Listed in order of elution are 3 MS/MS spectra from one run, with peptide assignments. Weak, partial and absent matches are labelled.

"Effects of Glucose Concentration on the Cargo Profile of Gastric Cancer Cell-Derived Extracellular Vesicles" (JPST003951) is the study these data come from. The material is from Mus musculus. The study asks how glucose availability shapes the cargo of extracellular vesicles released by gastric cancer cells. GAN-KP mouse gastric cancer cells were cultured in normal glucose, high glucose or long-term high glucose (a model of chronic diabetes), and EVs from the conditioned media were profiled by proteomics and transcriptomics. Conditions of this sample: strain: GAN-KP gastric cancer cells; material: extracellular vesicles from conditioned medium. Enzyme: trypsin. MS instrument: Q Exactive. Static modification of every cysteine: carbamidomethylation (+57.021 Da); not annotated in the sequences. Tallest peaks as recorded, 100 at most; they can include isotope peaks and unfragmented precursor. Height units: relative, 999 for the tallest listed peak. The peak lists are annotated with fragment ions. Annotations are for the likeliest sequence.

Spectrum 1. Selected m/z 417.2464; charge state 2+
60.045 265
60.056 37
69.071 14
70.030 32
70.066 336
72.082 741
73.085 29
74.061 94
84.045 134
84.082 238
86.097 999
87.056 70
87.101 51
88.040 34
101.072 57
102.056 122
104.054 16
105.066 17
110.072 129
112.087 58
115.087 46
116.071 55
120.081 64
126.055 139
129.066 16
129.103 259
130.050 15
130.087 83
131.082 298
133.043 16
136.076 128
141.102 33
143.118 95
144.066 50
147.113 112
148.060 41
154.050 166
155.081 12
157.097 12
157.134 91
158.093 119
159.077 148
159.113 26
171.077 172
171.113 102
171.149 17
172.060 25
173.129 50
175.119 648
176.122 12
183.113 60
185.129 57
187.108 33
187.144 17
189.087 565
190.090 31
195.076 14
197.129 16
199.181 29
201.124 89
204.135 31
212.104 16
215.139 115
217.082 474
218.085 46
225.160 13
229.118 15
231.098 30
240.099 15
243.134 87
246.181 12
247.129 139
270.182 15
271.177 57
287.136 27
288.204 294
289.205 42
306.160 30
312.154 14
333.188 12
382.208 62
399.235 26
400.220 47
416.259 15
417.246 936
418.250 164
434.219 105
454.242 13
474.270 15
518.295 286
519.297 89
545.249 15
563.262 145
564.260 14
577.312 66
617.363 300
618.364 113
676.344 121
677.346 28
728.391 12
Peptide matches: no confident match

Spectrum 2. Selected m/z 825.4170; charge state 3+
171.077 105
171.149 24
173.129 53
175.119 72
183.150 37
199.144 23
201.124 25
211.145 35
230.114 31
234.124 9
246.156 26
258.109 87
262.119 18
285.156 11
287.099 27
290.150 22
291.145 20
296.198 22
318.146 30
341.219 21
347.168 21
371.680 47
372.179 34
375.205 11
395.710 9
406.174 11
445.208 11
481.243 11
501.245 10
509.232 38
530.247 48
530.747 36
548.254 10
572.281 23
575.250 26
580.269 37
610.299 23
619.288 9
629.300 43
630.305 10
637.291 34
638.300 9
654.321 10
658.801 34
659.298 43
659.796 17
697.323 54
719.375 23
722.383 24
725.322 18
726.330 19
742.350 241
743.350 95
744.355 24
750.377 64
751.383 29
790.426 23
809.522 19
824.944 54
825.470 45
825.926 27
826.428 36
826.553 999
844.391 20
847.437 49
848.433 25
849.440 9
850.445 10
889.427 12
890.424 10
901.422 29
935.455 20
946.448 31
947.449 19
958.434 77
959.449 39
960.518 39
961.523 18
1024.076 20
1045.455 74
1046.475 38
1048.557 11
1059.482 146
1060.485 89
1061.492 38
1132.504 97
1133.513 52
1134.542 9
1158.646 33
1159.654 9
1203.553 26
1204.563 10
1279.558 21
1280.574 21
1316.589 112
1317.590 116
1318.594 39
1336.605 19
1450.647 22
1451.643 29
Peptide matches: unassigned

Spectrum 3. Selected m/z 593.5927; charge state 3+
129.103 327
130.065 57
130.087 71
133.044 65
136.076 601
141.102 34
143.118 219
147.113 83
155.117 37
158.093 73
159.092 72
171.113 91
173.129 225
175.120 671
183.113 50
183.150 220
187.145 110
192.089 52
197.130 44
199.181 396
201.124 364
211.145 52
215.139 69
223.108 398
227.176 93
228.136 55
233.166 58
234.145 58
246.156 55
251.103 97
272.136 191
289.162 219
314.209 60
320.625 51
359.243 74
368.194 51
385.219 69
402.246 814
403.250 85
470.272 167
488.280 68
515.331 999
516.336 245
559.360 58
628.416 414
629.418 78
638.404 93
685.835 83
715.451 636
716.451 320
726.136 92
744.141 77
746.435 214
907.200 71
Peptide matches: no confident match